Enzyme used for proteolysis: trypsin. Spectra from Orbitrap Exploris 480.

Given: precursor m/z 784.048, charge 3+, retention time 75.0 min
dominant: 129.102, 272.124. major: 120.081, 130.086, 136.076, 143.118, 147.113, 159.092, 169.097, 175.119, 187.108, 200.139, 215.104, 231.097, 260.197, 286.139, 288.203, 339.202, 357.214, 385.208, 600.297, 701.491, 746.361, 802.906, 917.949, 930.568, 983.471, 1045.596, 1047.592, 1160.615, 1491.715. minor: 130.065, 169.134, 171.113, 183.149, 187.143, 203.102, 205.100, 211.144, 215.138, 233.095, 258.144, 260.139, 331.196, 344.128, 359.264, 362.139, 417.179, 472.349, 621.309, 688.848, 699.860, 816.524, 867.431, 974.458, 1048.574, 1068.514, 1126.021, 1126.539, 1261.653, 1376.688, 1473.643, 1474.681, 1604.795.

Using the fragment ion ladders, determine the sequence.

The neutral mass is 2349.122 Da for the 3+ precursor at m/z 784.048.

In the y series, reading runs from the C-terminus and begins at water plus a proton (19.018):
y1 147.113: +128.095 = K
y2 260.197: +113.084 = L/I
y3 359.264: +99.067 = V
y4 472.349: +113.085 = L/I
y6 701.491: +229.142 = maybe K + T; order not shown
y7 816.524: +115.033 = perhaps D
y8 930.568: +114.044 = N
y9 1045.596: +115.028 = D
y10 1160.615: +115.019 = D
y11 1261.653: +101.038 = T
y12 1376.688: +115.035 = D
y13 1491.715: +115.027 = D
y14 1604.795: +113.080 = L/I
From the final y ion to the whole peptide (MH+): 745.33 = a gap that this step does not resolve

The b-ion series, read from the N-terminus, with a start of 1.007 (one proton):
b2 215.104: +214.097 = maybe D + V; order not shown
b3 272.124: +57.020 = G
b4 385.208: +113.084 = L/I
b 974.458: +589.250 = a gap that this step does not resolve

Between the cleavages of b 385.208 and y 1604.795, by the precursor mass: 361.13 = a gap that this step does not resolve

Together the steps give {214.097}GL{361.13}LDDTDDN{115.033}{229.142}LVLK, with each open stretch written as its mass. Any L could be I.

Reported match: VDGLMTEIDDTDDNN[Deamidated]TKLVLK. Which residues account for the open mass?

214.097 = VD (calculated 214.095)
361.13 = MTE (calculated 361.131)
115.033 = N[Deamidated] (calculated 115.027)
229.142 = TK (calculated 229.143)
Its calculated mass is 2349.126 Da, and the precursor gives 2349.122.

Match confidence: very likely, 95%
Assigned peaks:
272.124  b3
129.102  y1-H2O
701.491  y6
147.113  y1
260.197  y2
357.214  a4
286.139  internal DGL
215.104  b2
1491.715  y13
231.097  internal TE
917.949  y16++
802.906  y14++
983.471  y17++
187.108  a2
130.086  y1-NH3
143.118  internal GL-CO
930.568  y8
385.208  b4
746.361  y13++
1160.615  y10
1045.596  y9
472.349  y4
362.139  internal MTE
1376.688  y12
344.128  internal MTE-H2O
359.264  y3
1261.653  y11
816.524  y7
417.179  internal DGLM
233.095  internal MT
203.102  internal TE-CO
867.431  y15++
1474.681  y13-NH3
1604.795  y14
974.458  b9
688.848  y12++
1068.514  y19++
205.100  internal MT-CO
171.113  internal GL